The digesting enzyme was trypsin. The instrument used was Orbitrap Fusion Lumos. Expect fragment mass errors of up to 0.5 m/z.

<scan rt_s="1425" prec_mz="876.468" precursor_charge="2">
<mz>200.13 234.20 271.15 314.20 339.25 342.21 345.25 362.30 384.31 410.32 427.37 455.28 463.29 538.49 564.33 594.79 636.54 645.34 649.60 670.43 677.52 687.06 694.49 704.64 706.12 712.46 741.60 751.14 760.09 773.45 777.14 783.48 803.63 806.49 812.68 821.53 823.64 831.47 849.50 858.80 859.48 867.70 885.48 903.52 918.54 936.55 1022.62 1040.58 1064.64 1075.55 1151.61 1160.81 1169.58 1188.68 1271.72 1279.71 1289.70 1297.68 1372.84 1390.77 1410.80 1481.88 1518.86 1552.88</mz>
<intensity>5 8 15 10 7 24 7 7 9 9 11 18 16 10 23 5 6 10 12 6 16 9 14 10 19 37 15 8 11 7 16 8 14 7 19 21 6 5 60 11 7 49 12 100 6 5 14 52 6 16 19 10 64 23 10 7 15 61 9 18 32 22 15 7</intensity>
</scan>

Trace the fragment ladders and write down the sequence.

Precursor at m/z 876.468 and 2+, hence neutral mass 1750.921 Da.

The y series is read from the C-terminus and starts from water plus a proton (19.018):
y2 234.20: +215.18 = perhaps K/Q + S, or N + T (order unknown)
y3 362.30: +128.10 = K/Q
y4 463.29: +100.99 = T
y5 564.33: +101.04 = T
y6 677.52: +113.19 = L/I
y7 806.49: +128.97 = E
y8 903.52: +97.03 = P
y9 1040.58: +137.06 = H
y10 1169.58: +129.00 = E
y11 1297.68: +128.10 = K/Q
y12 1410.80: +113.12 = L/I
y13 1481.88: +71.08 = A
y14 1552.88: +71.00 = A
Subtract the last y ion from the whole peptide (MH+): 199.05 = perhaps A + K/Q (order unknown)

b ladder as read from the N-terminus, with a proton (1.007) as the base:
b? 200.13: +199.12 = perhaps A + K/Q (order unknown)
b? 271.15: +71.02 = A
b? 342.21: +71.06 = A
b? 455.28: +113.07 = L/I
b? 712.46: +257.18 = perhaps A + W, or C(+57.02) + P, or E + K/Q, or R + T (order unknown)
b? 849.50: +137.04 = H
b? 1075.55: +226.05 = perhaps E + P, or L/I + L/I (order unknown)
b? 1188.68: +113.13 = L/I
b? 1289.70: +101.02 = T
b? 1390.77: +101.07 = T
b? 1518.86: +128.09 = K/Q
Step from the final b ion to the whole peptide (MH+ - H2O): 215.06 = perhaps K/Q + S, or N + T (order unknown)

That gives [gap 199.12]AAL(K/Q)EHPELTT(K/Q)[gap 215.18]; these steps do not settle the rest. L stands for leucine or isoleucine, which have the same mass.

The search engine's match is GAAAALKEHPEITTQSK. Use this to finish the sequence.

199.12: GAA, 199.096 by calculation
215.18: SK, 215.127 by calculation
Whole peptide: calculated 1750.921 Da, measured 1750.921.

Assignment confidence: confident, 99%
Fragment ions: y8 903.52, y10 1169.58, y11 1297.68, b9 849.50, y9 1040.58, prec-18^2 867.70, b8 712.46, y12 1410.80, b5 342.21, y5 564.33, b12 1188.68, y13 1481.88, a9 821.53, y15^2 812.68, y12^2 706.12, y10-18 1151.61, b6 455.28, b14 1390.77, b11 1075.55, y4 463.29, y14^2 777.14, y6 677.52, y13^2 741.60, b13 1289.70, b4 271.15, b15 1518.86, b8-18 694.49, y9-18 1022.62, b16^2 or y15-18^2 803.63, y8-18 885.48, y11^2 649.60, b15^2 760.09, a6 427.37, b11^2 538.49, b13^2 645.34, a5 314.20, b13-18 1271.72, b14-18 1372.84, y2 234.20, y7 806.49, y3 362.30, y11-18 1279.71, y3-17 345.25, y14 1552.88, a10 918.54, b3 200.13, b9-18 831.47, b12^2 594.79